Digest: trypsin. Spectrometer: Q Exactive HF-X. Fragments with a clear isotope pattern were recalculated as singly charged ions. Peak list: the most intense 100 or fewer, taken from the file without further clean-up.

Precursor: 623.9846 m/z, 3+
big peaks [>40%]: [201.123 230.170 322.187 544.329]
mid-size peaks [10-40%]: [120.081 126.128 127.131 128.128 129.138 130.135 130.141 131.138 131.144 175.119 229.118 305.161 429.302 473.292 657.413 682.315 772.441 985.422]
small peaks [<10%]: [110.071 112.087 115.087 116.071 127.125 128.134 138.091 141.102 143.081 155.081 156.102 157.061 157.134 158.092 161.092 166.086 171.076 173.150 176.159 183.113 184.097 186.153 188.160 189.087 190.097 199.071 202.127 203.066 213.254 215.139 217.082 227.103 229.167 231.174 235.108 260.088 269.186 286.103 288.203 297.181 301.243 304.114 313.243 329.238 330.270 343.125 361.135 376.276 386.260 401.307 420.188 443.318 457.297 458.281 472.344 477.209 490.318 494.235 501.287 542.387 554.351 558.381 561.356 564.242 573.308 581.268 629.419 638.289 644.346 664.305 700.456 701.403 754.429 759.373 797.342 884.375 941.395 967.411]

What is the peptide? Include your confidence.
DLAK[TMT6plex]DITSDTSGDFR - almost certain, 98%

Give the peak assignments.
y1 (175.12), y2 (322.19), y4 (494.24), y5 (581.27), y6 (682.32), y7 (797.34), y8 (884.38), y9 (985.42), b2 (229.12), b4 (657.41), b5 (772.44), y1-NH3 (158.09), y2-NH3 (305.16), y3-NH3 (420.19), y4-NH3 (477.21), y5-NH3 (564.24), y6-H2O (664.31), y9-H2O (967.41), b5-H2O (754.43), a2 (201.12), a4 (629.42), int TS-CO (161.09), int TS-H2O (171.08), int TS (189.09), int DT-H2O (199.07), int SD (203.07), int IT (215.14), int DT (217.08), int SGD (260.09), int TSD-H2O (286.10), int TSD (304.11), int DTSG (361.14), int AK[TMT6plex]-CO (401.31), int AK[TMT6plex] (429.30), int K[TMT6plex]D (473.29), int LAK[TMT6plex] (542.39), int AK[TMT6plex]D (544.33), R-NH3 immonium (112.09), F immonium (120.08), whole tag (230.17), reporter (126.13), reporter (127.13), reporter (127.13), reporter (128.13), reporter (128.13), reporter (129.14), reporter (130.14), reporter (130.14), reporter (131.14), reporter (131.14), a2 M+1 (202.13), whole tag M+1 (231.17)

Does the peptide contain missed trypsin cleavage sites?
1: after K4.

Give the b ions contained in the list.
b2, b4 and b5.